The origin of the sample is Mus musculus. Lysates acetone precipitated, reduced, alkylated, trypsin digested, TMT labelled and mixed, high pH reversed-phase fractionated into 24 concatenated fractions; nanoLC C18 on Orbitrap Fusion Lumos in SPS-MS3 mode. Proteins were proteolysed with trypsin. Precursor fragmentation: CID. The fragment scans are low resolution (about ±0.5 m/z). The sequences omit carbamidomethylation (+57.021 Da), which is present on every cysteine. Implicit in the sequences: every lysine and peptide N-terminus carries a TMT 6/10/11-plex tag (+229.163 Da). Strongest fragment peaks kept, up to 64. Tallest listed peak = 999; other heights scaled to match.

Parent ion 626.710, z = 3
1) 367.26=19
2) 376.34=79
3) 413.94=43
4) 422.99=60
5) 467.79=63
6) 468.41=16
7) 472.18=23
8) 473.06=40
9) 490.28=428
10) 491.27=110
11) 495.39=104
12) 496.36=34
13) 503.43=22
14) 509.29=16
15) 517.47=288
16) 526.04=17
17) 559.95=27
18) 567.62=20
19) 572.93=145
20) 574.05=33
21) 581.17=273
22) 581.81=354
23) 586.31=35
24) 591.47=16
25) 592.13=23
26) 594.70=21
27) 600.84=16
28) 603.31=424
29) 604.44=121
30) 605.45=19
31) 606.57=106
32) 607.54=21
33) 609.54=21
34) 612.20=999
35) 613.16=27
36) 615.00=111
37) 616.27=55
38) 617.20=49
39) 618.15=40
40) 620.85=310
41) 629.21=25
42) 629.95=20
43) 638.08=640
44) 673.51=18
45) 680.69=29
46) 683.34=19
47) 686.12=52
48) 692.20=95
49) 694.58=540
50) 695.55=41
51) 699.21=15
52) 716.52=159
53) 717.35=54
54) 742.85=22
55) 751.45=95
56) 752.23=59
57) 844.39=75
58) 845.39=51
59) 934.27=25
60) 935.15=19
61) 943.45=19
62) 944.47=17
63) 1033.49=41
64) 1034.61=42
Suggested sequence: FILLELMAGGDLK
How sure: 65%
Other candidates: none close
Annotation:
- 638.08: b(10)^2
- 694.58: y(11)^2
- 490.28: b(2)
- 603.31: b(3)
- 581.81: y(9)^2
- 620.85: p-H2O^3
- 517.47: y(8)^2
- 581.17: b(8)^2
- 716.52: b(4)
- 572.93: y(9)-H2O^2
- 604.44: y(3)
- 491.27: b(2)+i
- 751.45: y(12)^2
- 376.34: y(1)
- 717.35: b(4)+i
- 609.54: b(9)^2
- 605.45: y(3)+i